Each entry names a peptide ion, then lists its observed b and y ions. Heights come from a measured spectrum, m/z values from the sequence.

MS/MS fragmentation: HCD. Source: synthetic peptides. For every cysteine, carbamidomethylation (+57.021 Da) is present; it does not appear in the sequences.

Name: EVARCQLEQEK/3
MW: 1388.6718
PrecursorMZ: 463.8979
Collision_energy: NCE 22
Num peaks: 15
147.11 5 y1
229.12 6 b2
267.13 3 y4²⁺
276.16 5 y2
323.67 9 y5²⁺
387.70 1 y6²⁺
404.21 13 y3
467.72 12 y7²⁺
533.26 81 y4
545.77 47 y8²⁺
581.29 100 y9²⁺
630.82 4 y10²⁺
646.34 53 y5
774.40 4 y6
934.43 6 y7

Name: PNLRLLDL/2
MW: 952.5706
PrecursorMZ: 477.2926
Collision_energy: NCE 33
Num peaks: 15
132.10 28 y1
212.10 21 b2
241.15 4 b4²⁺
247.13 22 y2
297.69 7 b5²⁺
325.19 3 b3
354.23 8 b6²⁺
411.75 33 b7²⁺
481.29 12 b4
594.37 18 b5
629.40 17 y5
707.46 21 b6
742.48 43 y6
822.48 43 b7
856.53 100 y7

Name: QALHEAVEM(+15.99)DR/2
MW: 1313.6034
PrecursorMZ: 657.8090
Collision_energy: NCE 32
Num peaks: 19
175.12 43 y1
200.10 36 b2
290.15 5 y2
313.19 38 b3
437.18 12 y3
450.25 14 b4
501.72 100 y8²⁺
558.26 26 y9²⁺
566.22 23 y4
579.29 11 b5
593.78 13 y10²⁺
650.33 6 b6
665.29 25 y5
736.33 78 y6
749.39 6 b7
865.37 92 y7
878.44 3 b8
1002.43 56 y8
1115.52 15 y9

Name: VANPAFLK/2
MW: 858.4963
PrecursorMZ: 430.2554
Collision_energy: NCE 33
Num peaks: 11
147.11 28 y1
171.11 59 b2
260.20 24 y2
285.16 8 b3
288.18 15 y5²⁺
345.20 1 y6²⁺
407.27 39 y3
478.30 17 y4
575.36 100 y5
689.40 40 y6
760.44 41 y7